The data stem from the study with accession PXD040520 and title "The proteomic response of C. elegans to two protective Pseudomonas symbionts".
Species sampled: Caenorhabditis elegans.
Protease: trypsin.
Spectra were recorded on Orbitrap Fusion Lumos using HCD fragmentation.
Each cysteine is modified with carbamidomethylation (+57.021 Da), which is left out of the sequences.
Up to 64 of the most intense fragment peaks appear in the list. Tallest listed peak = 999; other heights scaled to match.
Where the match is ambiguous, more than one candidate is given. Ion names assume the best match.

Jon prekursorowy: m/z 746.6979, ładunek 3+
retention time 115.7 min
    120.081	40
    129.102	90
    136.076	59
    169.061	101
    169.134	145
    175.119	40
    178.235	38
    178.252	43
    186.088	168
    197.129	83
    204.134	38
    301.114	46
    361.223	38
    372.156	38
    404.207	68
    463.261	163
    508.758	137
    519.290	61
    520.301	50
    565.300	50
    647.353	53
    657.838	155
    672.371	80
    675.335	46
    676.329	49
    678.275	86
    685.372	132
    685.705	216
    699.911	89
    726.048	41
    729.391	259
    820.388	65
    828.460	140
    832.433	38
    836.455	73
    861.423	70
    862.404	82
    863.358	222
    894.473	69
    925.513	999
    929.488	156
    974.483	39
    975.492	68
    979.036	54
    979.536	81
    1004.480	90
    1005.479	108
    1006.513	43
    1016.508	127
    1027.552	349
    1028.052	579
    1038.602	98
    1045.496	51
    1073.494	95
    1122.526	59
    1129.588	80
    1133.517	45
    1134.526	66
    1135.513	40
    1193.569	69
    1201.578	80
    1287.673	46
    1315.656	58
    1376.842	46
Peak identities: 175.119 = y1, 361.223 = y3, 519.290 = y5, 647.353 = y6, 832.433 = y8, 1004.480 = y10, 1133.517 = y11, 136.076 = immonium Y, 1005.479 = y10 M+1
Peptide matches:
* TNQAIVIAMYEGDNAQSASVR, probability 0.90
Chemical formula: C93H152N28O34S; Share of listed intensity explained: 8%; Cleavages seen: 7 of 20; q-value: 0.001; Protein: Profilin-2 (pfn-2, Q20025); Observed mass: 2237.072 Da